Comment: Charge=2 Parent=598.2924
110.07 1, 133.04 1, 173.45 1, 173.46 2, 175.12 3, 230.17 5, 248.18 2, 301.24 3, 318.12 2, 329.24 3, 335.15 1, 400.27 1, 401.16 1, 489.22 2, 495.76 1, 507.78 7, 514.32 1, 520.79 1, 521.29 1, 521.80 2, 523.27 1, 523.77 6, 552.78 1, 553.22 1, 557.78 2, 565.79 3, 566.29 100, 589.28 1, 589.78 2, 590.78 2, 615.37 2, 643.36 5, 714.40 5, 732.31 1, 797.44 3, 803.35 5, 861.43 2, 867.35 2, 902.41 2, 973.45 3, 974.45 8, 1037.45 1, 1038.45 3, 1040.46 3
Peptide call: [TMT6plex]-VANEAM[Oxidation]C[Carbamidomethyl]R 99%
Modifications: a TMT 6/10/11-plex tag on the N-terminus, oxidation on M6 and carbamidomethylation on C7
Chemical formula: C44[13C]4H83N14[15N]O16S2
Precursor error: +1.2 ppm
Matched intensity: 73%
Backbone bonds with an ion: 7 of 7
Protein match: 5-oxoprolinase (OPLAH, O14841)
Protein positions: 460-467
Species: Homo sapiens
Order not fixed by the main ion series: none
Ion assignments:
175.12	y1 +R
335.15	y2 +C[Carbamidomethyl]
553.22	y4 +AM[Oxidation]
867.35	y7 +ANE
329.24	b1 +[TMT6plex]-V
400.27	b2 +A
514.32	b3 +N
643.36	b4 +E
714.40	b5 +A
861.43	b6 +M[Oxidation]
318.12	y2-NH3
489.22	y4-CH4SO
732.31	y6-CH4SO
803.35	y7-CH4SO
797.44	b6-CH4SO
301.24	a1
615.37	a4
566.29	prec-CH4SO^2+
589.28	prec-H2O^2+
589.78	prec-NH3^2+
133.04	imm. C(cam)
230.17	tag ion

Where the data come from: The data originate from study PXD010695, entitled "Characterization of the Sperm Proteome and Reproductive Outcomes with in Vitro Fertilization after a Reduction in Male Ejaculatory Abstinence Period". Sample origin: Homo sapiens. Conditions of this sample: material: sperm from semen; clinical group: normal. For digestion, trypsin was used. Tandem mass spectra were obtained on Orbitrap Fusion by means of HCD fragmentation.